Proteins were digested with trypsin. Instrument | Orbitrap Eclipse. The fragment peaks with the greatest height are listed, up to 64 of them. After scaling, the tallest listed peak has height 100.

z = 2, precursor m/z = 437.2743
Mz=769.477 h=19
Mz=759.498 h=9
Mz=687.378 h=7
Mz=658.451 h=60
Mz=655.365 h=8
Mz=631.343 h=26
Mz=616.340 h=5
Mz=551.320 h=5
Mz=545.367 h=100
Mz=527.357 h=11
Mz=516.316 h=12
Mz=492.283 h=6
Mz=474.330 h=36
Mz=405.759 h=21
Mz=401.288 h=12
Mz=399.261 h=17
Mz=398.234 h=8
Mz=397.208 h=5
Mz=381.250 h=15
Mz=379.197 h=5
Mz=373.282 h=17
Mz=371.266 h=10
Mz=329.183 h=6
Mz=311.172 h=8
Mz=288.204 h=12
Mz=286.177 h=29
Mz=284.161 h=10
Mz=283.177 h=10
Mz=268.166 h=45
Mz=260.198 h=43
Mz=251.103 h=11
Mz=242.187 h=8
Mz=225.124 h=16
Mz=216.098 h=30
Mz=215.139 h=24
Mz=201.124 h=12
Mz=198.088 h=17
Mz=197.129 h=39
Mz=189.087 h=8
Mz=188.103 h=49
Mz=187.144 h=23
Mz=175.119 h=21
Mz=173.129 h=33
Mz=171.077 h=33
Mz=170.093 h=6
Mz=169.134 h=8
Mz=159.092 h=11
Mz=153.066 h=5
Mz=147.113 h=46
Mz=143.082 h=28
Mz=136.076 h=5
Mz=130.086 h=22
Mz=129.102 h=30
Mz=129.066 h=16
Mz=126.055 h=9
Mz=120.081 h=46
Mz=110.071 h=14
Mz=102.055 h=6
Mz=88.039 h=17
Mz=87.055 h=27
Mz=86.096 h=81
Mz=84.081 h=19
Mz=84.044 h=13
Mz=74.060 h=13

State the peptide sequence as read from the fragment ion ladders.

The precursor m/z of 437.2743 at charge 2+ translates to a neutral mass of 872.534 Da.

Here is the y series, read from the C-terminus and starting from water plus a proton (19.018):
y1 147.113: +128.095 = K
y2 260.198: +113.085 = L/I
y3 373.282: +113.084 = L/I
y4 474.330: +101.048 = T
y5 545.367: +71.037 = A
y6 658.451: +113.084 = L/I
y7 759.498: +101.047 = T
How far from the last y ion to MH+? 114.04 = N

b ions read from the N-terminal end; the starting point is a proton (1.007):
b2 216.098: +215.091 = a gap that fits N + T, or Q + S (order open)
b3 329.183: +113.085 = L/I

Calculated mass 872.533 Da; matched peptide NTLATLLK. These steps cannot tell L from I.

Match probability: 99%
Peak annotations:
ion	m/z
y(5)	545.367
immonium L/I	86.096
y(6)	658.451
a(2)	188.103
y(1)	147.113
int. TLA-H2O	268.166
y(2)	260.198
int. TL-H2O	197.129
y(4)	474.330
y(1)-H2O	129.102
b(2)	216.098
int. TLA	286.177
a(1)	87.055
int. TL	215.139
int. TL-CO	187.144
y(1)-NH3	130.086
immonium K-NH3	84.081
int. LATL	399.261
b(2)-H2O	198.088
y(3)	373.282
immonium T	74.060
y(5)-H2O	527.357
y(7)	759.498
b(3)-H2O	311.172
y(2)-H2O	242.187
b(3)	329.183